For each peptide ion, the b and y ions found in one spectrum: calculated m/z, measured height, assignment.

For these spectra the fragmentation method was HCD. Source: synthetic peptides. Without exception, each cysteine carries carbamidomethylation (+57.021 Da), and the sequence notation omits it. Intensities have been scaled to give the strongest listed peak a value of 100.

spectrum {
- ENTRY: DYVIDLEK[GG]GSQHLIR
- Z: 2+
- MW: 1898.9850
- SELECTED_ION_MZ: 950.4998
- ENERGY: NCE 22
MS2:
"175.1190","71" y1
"279.0975","39" b2
"288.2030","32" y2
"378.1660","61" b3
"401.2871","31" y3
"491.2500","27" b4
"538.3460","43" y4
"647.8649","73" y10^2+
"705.3784","74" y11^2+
"719.3610","25" b6
"753.4366","22" y6
"761.9205","78" y12^2+
"810.4581","100" y7
"811.4547","49" y13^2+
"848.4036","23" b7
"892.9863","65" y14^2+
"1052.5959","63" y8
"1090.5415","42" b8
"1147.5630","32" b9
"1181.6385","59" y9
"1294.7227","24" y10
"1409.7495","55" y11
"1522.8336","23" y12
}

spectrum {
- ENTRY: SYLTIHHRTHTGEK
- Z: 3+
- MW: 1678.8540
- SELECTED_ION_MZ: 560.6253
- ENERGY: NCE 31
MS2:
"147.1128","18" y1
"251.1026","30" b2
"276.1554","2" y2
"333.1768","4" y3
"364.1867","5" b3
"414.7198","2" y7^2+
"426.7218","5" b7^2+
"434.2245","4" y4
"483.2492","9" y8^2+
"551.7787","44" y9^2+
"571.2834","5" y5
"608.3207","16" y10^2+
"658.8445","62" y11^2+
"672.3311","3" y6
"715.3774","100" b6
"767.3815","8" b13^2+
"796.9182","7" y13^2+
"852.4363","3" b7
"965.4911","5" y8
}

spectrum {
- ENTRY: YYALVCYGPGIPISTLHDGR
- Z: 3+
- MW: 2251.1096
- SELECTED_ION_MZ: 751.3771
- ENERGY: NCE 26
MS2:
"232.1404","10" y2
"327.1339","28" b2
"347.1674","4" y3
"393.1987","3" y7^2+
"398.1711","48" b3
"484.2263","7" y4
"498.2671","41" y9^2+
"511.2551","15" b4
"554.8091","1" y10^2+
"583.3198","2" y11^2+
"597.3104","3" y5
"610.3235","9" b5
"631.8462","17" y12^2+
"660.3569","25" y13^2+
"698.3580","4" y6
"741.8886","15" y14^2+
"770.3542","4" b6
"785.3900","16" y7
"821.9039","38" y15^2+
"871.4382","27" y16^2+
"898.4741","4" y8
"927.9802","10" y17^2+
"933.4175","3" b7
"963.4987","20" y18^2+
"990.4390","3" b8
"995.5269","100" y9
"1045.0304","1" y19^2+
"1108.6110","2" y10
"1144.5132","4" b10
"1165.6324","2" y11
"1257.5973","3" b11
"1262.6852","7" y12
"1319.7067","5" y13
"1482.7699","2" y14
}

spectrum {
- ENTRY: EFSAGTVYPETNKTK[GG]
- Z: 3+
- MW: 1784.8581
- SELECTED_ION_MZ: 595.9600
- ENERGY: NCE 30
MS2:
"131.0815","6" y1^2+
"261.1557","9" y1
"277.1183","8" b2
"353.1981","2" y5^2+
"362.2034","10" y2
"435.1874","2" b4
"466.2458","98" y7^2+
"490.2984","8" y3
"547.7775","30" y8^2+
"593.2566","6" b6
"604.3413","13" y4
"676.3463","3" y11^2+
"692.3250","7" b7
"705.3890","37" y5
"834.4316","20" y6
"855.3883","2" b8
"931.4843","100" y7
"1094.5476","15" y8
"1193.6161","1" y9
}

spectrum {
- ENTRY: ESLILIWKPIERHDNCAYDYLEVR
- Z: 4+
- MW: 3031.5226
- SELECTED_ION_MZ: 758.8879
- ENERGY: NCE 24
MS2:
"175.1190","7" y1
"217.0819","11" b2
"274.1874","21" y2
"330.1660","14" b3
"340.1923","7" y5^2+
"403.2299","32" y3
"443.2500","14" b4
"479.2375","7" y7^2+
"516.3140","39" y4
"539.3155","4" b13^3+
"556.3341","7" b5
"669.0156","7" b16^3+
"679.3774","46" y5
"683.9864","7" y16^3+
"692.6947","11" b17^3+
"726.6848","14" y17^3+
"747.0491","7" b18^3+
"785.3914","14" b19^3+
"788.7112","32" y18^3+
"794.4043","75" y6
"826.4059","57" y19^3+
"864.1005","100" y20^3+
"901.7952","36" y21^3+
"939.4899","25" y22^3+
"957.4677","54" y7
"968.5006","7" y23^3+
"1025.4760","46" y16^2+
"1028.5048","7" y8
"1038.5385","11" b17^2+
"1177.5835","4" b19^2+
}

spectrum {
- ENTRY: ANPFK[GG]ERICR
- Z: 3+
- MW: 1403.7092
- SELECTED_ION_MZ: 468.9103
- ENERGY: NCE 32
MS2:
"175.1190","4" y1
"186.0873","8" b2
"302.6710","1" y4^2+
"367.1923","2" y5^2+
"448.2337","2" y3
"488.2613","9" y6^2+
"561.7955","26" y7^2+
"610.3218","100" y8^2+
"667.3433","2" y9^2+
}

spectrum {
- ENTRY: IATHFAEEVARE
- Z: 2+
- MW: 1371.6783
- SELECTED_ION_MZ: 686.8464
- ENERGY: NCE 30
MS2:
"148.0604","4" y1
"185.1284","17" b2
"286.1761","5" b3
"304.1616","4" y2
"375.1987","7" y3
"423.2350","24" b4
"474.2671","13" y4
"535.2693","2" b10^2+
"544.2620","94" y9^2+
"570.3035","22" b5
"594.7858","64" y10^2+
"603.3097","14" y5
"613.3198","12" b11^2+
"630.3044","36" y11^2+
"641.3406","7" b6
"732.3522","25" y6
"770.3832","4" b7
"803.3893","87" y7
"899.4258","4" b8
"950.4578","100" y8
"998.4942","2" b9
"1087.5167","17" y9
"1188.5643","10" y10
"1259.6014","2" y11
}

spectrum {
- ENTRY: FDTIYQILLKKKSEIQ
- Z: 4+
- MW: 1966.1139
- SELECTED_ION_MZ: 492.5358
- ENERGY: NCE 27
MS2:
"147.0764","31" y1
"260.1605","5" y2
"263.1026","35" b2
"364.1503","41" b3
"400.5956","3" y10^3+
"430.7636","4" y7^2+
"443.2818","2" y11^3+
"476.2351","1" y4
"477.2344","27" b4
"487.3057","17" y8^2+
"497.6362","12" y12^3+
"497.9693","10" b12^3+
"535.3309","15" y13^3+
"543.8477","59" y9^2+
"569.0135","12" y14^3+
"600.3897","100" y10^2+
"604.3301","4" y5
"607.3558","12" y15^3+
"607.6888","12" b15^3+
"640.2977","10" b5
"664.4190","56" y11^2+
"732.4250","6" y6
"745.9507","74" y12^2+
"746.4503","55" b12^2+
"768.3563","6" b6
"802.4927","15" y13^2+
"860.5200","6" y7
"973.6041","4" y8
"1086.6881","2" y9
}

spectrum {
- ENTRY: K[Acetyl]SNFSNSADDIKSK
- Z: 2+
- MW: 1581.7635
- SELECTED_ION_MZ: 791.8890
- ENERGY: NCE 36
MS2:
"147.1128","10" y1
"234.1448","66" y2
"258.1448","91" b2
"362.2398","65" y3
"372.1878","100" b3
"475.3239","55" y4
"519.2562","35" b4
"590.3508","30" y5
"705.3777","19" y6
"776.4149","32" y7
"863.4469","38" y8
"977.4898","31" y9
"1064.5219","57" y10
"1211.5902","23" y11
"1325.6332","27" y12
"1412.6652","25" y13
}

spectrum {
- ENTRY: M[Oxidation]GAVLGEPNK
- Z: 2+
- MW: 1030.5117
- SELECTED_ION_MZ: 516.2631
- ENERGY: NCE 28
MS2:
"147.1128","7" y1
"205.0641","64" b2
"261.1557","4" y2
"276.1013","74" b3
"358.2085","76" y3
"375.1697","33" b4
"378.7162","1" y7^2+
"487.2511","6" y4
"488.2537","11" b5
"544.2725","80" y5
"545.2752","15" b6
"657.3566","100" y6
"674.3178","7" b7
"756.4250","88" y7
"827.4622","23" y8
"884.4836","25" y9
}

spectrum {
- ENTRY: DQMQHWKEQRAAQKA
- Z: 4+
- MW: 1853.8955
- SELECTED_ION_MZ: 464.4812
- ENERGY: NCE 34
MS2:
"218.1499","40" y2
"244.0928","89" b2
"343.8648","4" y9^3+
"346.2085","4" y3
"375.1333","6" b3
"386.7249","45" y7^2+
"405.8913","17" y10^3+
"417.2456","2" y4
"451.2462","50" y8^2+
"451.5776","59" y11^3+
"494.2638","15" y12^3+
"503.9054","2" b12^3+
"515.2936","39" y9^2+
"537.9439","100" y13^3+
"546.5916","3" b13^3+
"608.3333","39" y10^2+
"676.8627","36" y11^2+
"740.8920","3" y12^2+
"772.4424","3" y7
"901.4850","4" y8
"1029.5800","4" y9
}

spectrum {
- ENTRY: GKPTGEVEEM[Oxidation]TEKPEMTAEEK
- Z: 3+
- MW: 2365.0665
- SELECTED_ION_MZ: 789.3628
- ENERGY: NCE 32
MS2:
"147.1128","13" y1
"186.1237","50" b2
"276.1554","24" y2
"283.1765","3" b3
"384.2242","2" b4
"405.1980","9" y3
"467.7130","9" y8^2+
"476.2351","12" y4
"531.7604","8" y9^2+
"570.2882","2" b6
"577.2828","12" y5
"646.8055","2" y11^2+
"669.3566","3" b7
"708.3232","12" y6
"720.3232","7" y12^2+
"784.8445","10" y13^2+
"798.3992","4" b8
"829.8825","2" b15^2+
"837.3658","5" y7
"849.3658","17" y14^2+
"895.4028","2" b16^2+
"898.9001","24" y15^2+
"927.4418","4" b9
"934.4186","100" y8
"963.4214","7" y16^2+
"981.4452","2" b18^2+
"991.9321","57" y17^2+
"1042.4559","44" y18^2+
"1045.9664","2" b19^2+
"1062.5135","20" y9
"1074.4772","2" b10
"1090.9823","71" y19^2+
"1191.5562","7" y10
"1292.6039","13" y11
"1304.5675","4" b12
"1439.6393","5" y12
"1568.6819","4" y13
"1697.7245","5" y14
}

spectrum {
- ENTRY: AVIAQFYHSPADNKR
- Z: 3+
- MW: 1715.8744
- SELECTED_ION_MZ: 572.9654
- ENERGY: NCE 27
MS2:
"171.1128","26" b2
"175.1190","3" y1
"284.1969","9" b3
"350.6905","1" y6^2+
"355.2340","3" b4
"394.2065","1" y7^2+
"417.2568","3" y3
"462.7359","3" y8^2+
"544.2676","6" y9^2+
"617.8018","14" y10^2+
"681.8311","21" y11^2+
"700.3737","8" y6
"717.3497","75" y12^2+
"773.8917","100" y13^2+
"787.4057","6" y7
"823.4259","2" y14^2+
"924.4646","4" y8
"1087.5280","1" y9
}